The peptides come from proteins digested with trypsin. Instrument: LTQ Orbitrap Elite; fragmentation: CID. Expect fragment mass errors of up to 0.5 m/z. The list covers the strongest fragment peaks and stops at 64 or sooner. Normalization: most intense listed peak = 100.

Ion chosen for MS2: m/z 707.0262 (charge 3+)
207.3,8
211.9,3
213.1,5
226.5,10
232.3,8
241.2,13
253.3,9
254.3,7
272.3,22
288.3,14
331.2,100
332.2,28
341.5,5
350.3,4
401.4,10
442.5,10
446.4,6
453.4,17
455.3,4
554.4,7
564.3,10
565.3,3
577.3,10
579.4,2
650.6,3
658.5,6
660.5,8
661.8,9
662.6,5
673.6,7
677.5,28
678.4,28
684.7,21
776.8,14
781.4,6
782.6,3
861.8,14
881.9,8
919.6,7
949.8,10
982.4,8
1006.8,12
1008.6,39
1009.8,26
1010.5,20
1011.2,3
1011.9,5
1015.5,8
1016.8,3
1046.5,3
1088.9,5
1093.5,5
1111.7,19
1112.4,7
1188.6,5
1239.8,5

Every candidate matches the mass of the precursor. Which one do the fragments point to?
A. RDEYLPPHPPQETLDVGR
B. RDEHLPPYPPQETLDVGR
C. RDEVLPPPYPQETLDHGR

Choice A, RDEYLPPHPPQETLDVGR. A count of matched b and y ions gives 12 for A, 9 for B and 4 for C.

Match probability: 0.99
Assignments:
mz,ion
232.3,y2
272.3,b2
331.2,y3
401.4,b3
446.4,y4
564.3,b4
565.3,b4 M+1
660.5,y6
673.6,y12(2+)
677.5,b5
982.4,y17(2+)
1008.6,b8
1009.8,b8 M+1
1111.7,y10